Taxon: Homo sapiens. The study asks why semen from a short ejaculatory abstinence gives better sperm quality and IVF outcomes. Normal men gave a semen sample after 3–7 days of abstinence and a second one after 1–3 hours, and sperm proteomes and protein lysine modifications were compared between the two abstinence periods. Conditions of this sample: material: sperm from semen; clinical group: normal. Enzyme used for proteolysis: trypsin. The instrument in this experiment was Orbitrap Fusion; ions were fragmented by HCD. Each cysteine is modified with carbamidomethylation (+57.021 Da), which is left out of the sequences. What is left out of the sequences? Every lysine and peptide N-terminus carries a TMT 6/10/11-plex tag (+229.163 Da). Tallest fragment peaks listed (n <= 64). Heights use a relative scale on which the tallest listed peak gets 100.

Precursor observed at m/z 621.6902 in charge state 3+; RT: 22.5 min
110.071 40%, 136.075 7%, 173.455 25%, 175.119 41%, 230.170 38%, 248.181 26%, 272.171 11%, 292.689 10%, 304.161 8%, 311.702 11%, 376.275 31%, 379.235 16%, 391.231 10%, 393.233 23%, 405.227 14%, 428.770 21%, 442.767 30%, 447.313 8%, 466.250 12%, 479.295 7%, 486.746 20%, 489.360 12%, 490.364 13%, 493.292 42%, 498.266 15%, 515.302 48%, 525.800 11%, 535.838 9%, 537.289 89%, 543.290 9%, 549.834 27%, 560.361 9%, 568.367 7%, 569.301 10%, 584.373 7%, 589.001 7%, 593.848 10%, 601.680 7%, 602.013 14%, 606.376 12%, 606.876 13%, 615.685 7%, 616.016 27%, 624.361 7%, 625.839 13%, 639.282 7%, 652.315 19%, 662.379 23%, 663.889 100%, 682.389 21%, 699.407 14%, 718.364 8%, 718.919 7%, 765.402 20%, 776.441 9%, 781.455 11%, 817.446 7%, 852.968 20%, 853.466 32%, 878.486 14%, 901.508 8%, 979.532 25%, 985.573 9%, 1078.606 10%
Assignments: y_1 (175.119), whole tag (230.170), precursor-NH3(3+) (616.016), y_6 (682.389), y_4 (498.266), y_7 (781.455), y_7(2+) (391.231), y_5 (569.301), y_2 (304.161), precursor-H2O(3+) (615.685), b_4 (568.367)
Interpretation: VAPAN[Deamidated]TAVQVIAPPER
Conf.: about even
Alternative assignments: VAPANTAVQ[Deamidated]VIAPPER, less likely
These differ only in where the modification sits.
Precursor neutral mass: 1862.049 Da